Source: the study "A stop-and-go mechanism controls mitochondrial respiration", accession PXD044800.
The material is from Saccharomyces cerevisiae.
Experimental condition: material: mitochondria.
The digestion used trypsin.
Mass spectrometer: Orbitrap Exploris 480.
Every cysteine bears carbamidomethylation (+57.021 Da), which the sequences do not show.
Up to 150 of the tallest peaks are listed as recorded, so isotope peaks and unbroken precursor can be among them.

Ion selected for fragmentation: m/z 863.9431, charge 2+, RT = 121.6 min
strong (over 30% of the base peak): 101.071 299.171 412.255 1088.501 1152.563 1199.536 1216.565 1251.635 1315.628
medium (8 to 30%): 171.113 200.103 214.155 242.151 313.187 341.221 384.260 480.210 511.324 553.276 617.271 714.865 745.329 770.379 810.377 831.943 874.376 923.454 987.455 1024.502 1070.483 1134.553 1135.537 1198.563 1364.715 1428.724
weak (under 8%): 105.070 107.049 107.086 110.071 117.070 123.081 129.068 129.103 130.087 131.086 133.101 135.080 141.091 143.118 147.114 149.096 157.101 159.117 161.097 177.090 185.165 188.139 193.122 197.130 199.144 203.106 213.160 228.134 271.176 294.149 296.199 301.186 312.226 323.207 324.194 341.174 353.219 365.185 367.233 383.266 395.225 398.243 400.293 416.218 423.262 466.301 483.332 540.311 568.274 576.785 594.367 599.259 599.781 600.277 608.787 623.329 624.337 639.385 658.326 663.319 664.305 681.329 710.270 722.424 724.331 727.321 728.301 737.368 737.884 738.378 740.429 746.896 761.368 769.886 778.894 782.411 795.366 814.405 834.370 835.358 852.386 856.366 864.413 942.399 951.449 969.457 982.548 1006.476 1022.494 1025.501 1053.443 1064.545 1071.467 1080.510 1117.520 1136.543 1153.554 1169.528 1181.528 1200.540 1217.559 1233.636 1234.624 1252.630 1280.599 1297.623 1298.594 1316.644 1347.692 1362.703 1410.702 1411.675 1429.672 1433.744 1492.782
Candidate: VAQLVQTLEQHDAM(+15.99)K
Est. probability: 99%
Modifications: oxidation on M14
Elemental formula: C73H123N21O25S
Mass error: -0.2 ppm
Bond coverage: 14 of 14
Precursor neutral mass: 1725.872 Da
Specificity: one end was not made by the enzyme
Order taken from the database: none
Identified fragments: Imm-Q at 101.071, Imm-H at 110.071, y1-H2O at 129.103, y1-NH3 at 130.087, a2 at 143.118, y1 at 147.114, b2 at 171.113, internal LV-CO at 185.165, internal AQ at 200.103, internal LV at 213.160, internal QL-CO at 214.155, internal VQ at 228.134, internal QL at 242.151, a3 at 271.176, y2 at 294.149, b3 at 299.171, y3-CH4SO at 301.186, internal AQL at 313.187, internal QLV at 341.221, y3 at 365.185, a4 at 384.260, b4-NH3 at 395.225, b4 at 412.255, y4 at 480.210, a5 at 483.332, b5 at 511.324, y5-CH4SO at 553.276, y10-CH4SO++ at 576.785, y5-H2O at 599.259, y10-H2O++ at 599.781, y10-NH3++ at 600.277, y10++ at 608.787, y5 at 617.271, b11++ at 624.337, b6 at 639.385, y11++ at 658.326, y6-CH4SO at 681.329, y12++ at 714.865, b7-H2O at 722.424, y6-H2O at 727.321, y6-NH3 at 728.301, b7 at 740.429, y6 at 745.329, y13-CH4SO++ at 746.896, y13-H2O++ at 769.886, y13-NH3++ at 770.379, y13++ at 778.894, y14-CH4SO++ at 782.411, y7-CH4SO at 810.377, y14++ at 814.405, prec-CH4SO++ at 831.943, y7-H2O at 856.366, y7 at 874.376, y8-CH4SO at 923.454, y8-H2O at 969.457, b9 at 982.548, y8 at 987.455, y9-CH4SO at 1024.502, y9-CH4SO M+1 at 1025.501, y9-H2O at 1070.483, y9-NH3 at 1071.467, y9 at 1088.501, y10-CH4SO at 1152.563, y10-H2O at 1198.563, y10-NH3 at 1199.536, y10-NH3 M+1 at 1200.540, y10 at 1216.565, y10 M+1 at 1217.559, y11-CH4SO at 1251.635, y11-CH4SO M+1 at 1252.630, y11-H2O at 1297.623, y11-NH3 at 1298.594, y11 at 1315.628, b12 at 1362.703, y12-CH4SO at 1364.715, y12-H2O at 1410.702, y12-NH3 at 1411.675, y12 at 1428.724, b13 at 1433.744, y13-CH4SO at 1492.782